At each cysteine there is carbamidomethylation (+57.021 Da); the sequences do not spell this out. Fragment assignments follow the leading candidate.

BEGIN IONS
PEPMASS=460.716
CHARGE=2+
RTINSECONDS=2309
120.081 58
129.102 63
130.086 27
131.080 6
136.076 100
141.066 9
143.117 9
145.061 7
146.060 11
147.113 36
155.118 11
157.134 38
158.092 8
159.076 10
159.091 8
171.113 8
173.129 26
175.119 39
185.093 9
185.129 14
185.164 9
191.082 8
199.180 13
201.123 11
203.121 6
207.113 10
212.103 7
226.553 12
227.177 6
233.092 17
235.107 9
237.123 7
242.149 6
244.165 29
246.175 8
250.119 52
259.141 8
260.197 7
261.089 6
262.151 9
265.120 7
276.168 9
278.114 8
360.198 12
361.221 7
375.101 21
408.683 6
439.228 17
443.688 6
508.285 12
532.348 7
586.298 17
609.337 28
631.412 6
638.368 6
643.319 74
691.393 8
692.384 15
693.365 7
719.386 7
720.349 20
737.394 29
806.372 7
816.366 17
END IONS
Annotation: imm(Y) 136.076 | y5+ 643.319 | imm(F) 120.081 | a2+ 250.119 | y1+ 175.119 | y3+ 439.228 | y4+ 586.298 | y2+ 276.168 | y2-NH3+ 259.141 | y1-NH3+ 158.092 | b2+ 278.114 | y6+ 806.372 | b2-NH3+ 261.089
Best candidate: NYGFYTR
P(correct): 99%
Modified residues: none
Chemical formula: C43H57N11O12
Theoretical neutral mass: 919.4188 Da
Matched intensity: 37%
Backbone bonds with an ion: 6 of 6
Protein match: Diguanylate cyclase (GGDEF) domain-containing protein (Ferpe_0472, H9UAR8)
Protein's organism: Fervidobacterium pennivorans
Observed mass: 919.417 Da
Order not shown by the fragments: none
Further peaks fit a co-eluting peptide: ALQTFVSR, charge 2, m/z 461.26; its peaks: b2+ 185.129 | y2+ 262.151 | y3+ 361.221 | y4+ 508.285 | y5+ 609.337 | y6+ 737.394

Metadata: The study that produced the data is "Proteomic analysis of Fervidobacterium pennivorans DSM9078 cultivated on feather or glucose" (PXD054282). Organism of origin: Fervidobacterium pennivorans DSM 9078. The sample: strain: DSM 9078; genome: CP003260. Cleaved with trypsin. Instrument used: Orbitrap Exploris 480.